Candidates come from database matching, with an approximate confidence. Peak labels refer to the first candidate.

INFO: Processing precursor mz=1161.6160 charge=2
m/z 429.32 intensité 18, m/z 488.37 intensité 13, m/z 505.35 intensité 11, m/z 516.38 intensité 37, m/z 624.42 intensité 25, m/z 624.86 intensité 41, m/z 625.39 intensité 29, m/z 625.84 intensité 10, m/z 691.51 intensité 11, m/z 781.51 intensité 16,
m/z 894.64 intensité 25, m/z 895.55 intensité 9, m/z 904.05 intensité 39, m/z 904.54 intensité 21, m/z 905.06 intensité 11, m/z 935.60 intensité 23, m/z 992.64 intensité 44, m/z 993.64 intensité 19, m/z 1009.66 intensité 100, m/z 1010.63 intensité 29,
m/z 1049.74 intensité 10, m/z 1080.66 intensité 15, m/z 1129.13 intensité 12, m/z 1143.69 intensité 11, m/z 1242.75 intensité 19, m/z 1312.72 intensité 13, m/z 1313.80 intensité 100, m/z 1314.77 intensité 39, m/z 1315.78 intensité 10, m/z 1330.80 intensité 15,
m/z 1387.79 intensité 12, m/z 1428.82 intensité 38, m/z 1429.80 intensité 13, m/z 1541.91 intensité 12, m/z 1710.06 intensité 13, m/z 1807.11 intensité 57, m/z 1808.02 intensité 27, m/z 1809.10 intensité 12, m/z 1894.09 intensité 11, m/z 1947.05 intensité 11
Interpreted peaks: y(2) 505.35, y(4) 691.51, y(6) 935.60, y(7) 992.64, y(9) 1242.75, y(10) 1313.80, y(11) 1428.82, y(12) 1541.91, y(14) 1710.06, y(15) 1807.11, y(15)^2+ 904.05, y(16) 1894.09, b(2) 429.32, b(3) 516.38, b(6) 781.51, b(7) 894.64, b(8) 1009.66, b(9) 1080.66, b(11) 1330.80, b(12) 1387.79, b(17) 1947.05, b(11)-18 1312.72, a(3) or y(2)-17 488.37, b(7) isotope 895.55, y(7) isotope 993.64, b(8) isotope 1010.63, y(10) isotope 1314.77, y(11) isotope 1429.80, y(15) isotope 1808.02
Candidate: [TMT6plex]-AQSPPAIN[Deamidated]ASYGPFSVEK[TMT6plex]
Chance of being right: 0.99
PTMs: a TMT 6/10/11-plex tag on the N-terminus, deamidation on N8 and a TMT 6/10/11-plex tag on K18; Elemental formula: C100[13C]8H166N22[15N]2O32; Monoisotopic mass: 2321.2309 Da; Precursor mass error: -5.8 ppm; Intensity explained: 81%; Bonds covered: 12 of 17; Organism: Mus musculus; Observed mass: 2321.217 Da

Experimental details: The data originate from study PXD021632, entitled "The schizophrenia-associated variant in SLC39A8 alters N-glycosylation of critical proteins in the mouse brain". The sample was taken from Mus musculus. The sample: material: cerebral cortex; time: adult; extract: N-glycopeptides (HILIC and multi-lectin enrichment, PNGase F deglycosylated); fraction: 9. Peptides were generated by digestion with trypsin. Fragmentation: CID; instrument: Orbitrap Fusion Lumos. Fragment m/z values are accurate only to about 0.5.